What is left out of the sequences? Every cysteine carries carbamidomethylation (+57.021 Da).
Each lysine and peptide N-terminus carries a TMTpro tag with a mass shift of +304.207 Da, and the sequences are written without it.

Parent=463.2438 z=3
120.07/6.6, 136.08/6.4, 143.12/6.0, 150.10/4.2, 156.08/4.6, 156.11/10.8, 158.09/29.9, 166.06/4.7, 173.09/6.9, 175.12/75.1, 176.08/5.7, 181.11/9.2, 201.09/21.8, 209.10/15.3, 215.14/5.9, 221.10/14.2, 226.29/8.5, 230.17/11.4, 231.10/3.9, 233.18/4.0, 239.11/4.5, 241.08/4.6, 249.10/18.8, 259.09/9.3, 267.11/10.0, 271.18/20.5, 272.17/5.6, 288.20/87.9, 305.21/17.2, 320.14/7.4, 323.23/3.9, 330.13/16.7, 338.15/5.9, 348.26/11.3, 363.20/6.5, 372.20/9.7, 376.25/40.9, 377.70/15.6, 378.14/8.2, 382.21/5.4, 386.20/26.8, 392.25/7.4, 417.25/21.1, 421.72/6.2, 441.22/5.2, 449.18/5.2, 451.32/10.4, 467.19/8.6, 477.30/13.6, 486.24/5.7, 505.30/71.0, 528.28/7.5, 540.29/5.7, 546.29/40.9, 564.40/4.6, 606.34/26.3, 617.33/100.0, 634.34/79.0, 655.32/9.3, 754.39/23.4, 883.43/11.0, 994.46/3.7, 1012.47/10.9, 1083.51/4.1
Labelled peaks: 175.12 y1 +R; 288.20 y2 +L; 417.25 y3 +E; 546.29 y4 +E; 617.33 y5 +A; 754.39 y6 +H; 377.70 y6 2+; 883.43 y7 +E; 1012.47 y8 +E; 376.25 b1 +A; 505.30 b2 +E; 634.34 b3 +E; 386.20 b4 2+ +H; 421.72 b5 2+ +A; 486.24 b6 2+ +E; 158.09 y1-NH3; 271.18 y2-NH3; 528.28 y4-H2O; 994.46 y8-H2O; 348.26 a1; 477.30 a2; 606.34 a3; 173.09 int. AE-CO; 181.11 int. HA-CO; 201.09 int. AE; 209.10 int. HA; 231.10 int. EE-CO; 239.11 int. EH-CO; 241.08 int. EE-H2O; 249.10 int. EH-H2O; 259.09 int. EE; 267.11 int. EH; 320.14 int. EHA-H2O; 330.13 int. AEE; 338.15 int. EHA; 467.19 int. EEHA; 305.21 tag ion
Sequence: AEEHAEELR - very strong
Modified residues: only the fixed ones
Molecular formula: C52[13C]7H95N15[15N]2O21
Calculated mass: 1386.7064 Da
Precursor error: +2.3 ppm
Intensity explained: 83%
Backbone bonds with an ion: 8 of 8
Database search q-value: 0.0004
Order not fixed by the main ion series: none

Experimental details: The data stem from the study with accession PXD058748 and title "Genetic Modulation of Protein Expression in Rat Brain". The sample analysed here came from Rattus norvegicus. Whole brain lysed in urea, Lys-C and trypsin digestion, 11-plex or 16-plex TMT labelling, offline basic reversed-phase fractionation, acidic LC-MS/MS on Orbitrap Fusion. Digestion enzyme: trypsin. Instrument = Orbitrap Fusion; fragmentation = HCD.